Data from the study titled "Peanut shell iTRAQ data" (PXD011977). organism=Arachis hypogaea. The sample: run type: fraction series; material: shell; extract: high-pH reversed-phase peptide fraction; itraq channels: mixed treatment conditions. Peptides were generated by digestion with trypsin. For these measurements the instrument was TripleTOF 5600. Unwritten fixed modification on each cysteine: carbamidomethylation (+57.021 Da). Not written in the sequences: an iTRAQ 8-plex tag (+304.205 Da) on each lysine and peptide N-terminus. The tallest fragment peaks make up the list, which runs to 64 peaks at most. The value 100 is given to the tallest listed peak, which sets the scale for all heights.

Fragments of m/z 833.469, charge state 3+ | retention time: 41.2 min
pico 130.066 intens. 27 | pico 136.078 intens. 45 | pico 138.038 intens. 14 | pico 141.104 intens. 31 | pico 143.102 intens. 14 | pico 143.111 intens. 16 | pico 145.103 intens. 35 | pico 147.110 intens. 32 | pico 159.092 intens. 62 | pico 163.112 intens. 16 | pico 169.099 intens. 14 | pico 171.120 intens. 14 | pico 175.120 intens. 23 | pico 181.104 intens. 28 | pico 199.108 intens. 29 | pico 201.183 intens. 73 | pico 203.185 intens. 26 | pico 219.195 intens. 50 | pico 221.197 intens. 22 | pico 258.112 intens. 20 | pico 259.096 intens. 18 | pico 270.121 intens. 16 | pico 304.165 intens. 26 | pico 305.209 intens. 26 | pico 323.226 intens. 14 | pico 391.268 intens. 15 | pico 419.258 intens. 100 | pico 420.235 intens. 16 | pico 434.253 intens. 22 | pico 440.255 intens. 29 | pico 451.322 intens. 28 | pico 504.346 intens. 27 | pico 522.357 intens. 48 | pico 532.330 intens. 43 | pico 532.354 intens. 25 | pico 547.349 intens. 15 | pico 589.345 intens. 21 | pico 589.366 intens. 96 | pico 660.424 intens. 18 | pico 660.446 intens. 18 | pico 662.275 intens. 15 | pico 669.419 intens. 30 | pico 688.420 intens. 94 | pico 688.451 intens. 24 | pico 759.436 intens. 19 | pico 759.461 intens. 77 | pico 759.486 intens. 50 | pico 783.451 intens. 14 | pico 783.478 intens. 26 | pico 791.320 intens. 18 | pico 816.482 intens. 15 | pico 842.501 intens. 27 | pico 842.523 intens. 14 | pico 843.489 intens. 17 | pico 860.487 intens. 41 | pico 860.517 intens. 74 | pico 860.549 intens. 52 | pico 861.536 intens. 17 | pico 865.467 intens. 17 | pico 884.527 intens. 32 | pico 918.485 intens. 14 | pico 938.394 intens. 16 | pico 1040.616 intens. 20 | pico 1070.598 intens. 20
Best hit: NIGVATPTLQEWTNFKA, high
Modifications: only the fixed ones
Formula: C100[13C]14H180N28[15N]2O32
Theoretical neutral mass: 2497.3790 Da
Matched intensity: 45%
Protein: Putative inactive nicotinamidase (DS421_19g639240, A0A6B9V602)
Location: 257-273
Observed mass: 2497.385 Da
Explained peaks: 522.357 = y2, 669.419 = y3, 783.478 = y4, 884.527 = y5, 1070.598 = y6, 419.258 = b1, 532.330 = b2, 589.366 = b3, 688.420 = b4, 759.461 = b5, 860.517 = b6, 434.253 = y5-NH3(2+), 842.501 = b6-H2O, 843.489 = b6-NH3, 1040.616 = b8-H2O, 504.346 = a2, 199.108 = TP internal, 440.255 = PTLQ internal, 159.092 = imm(W)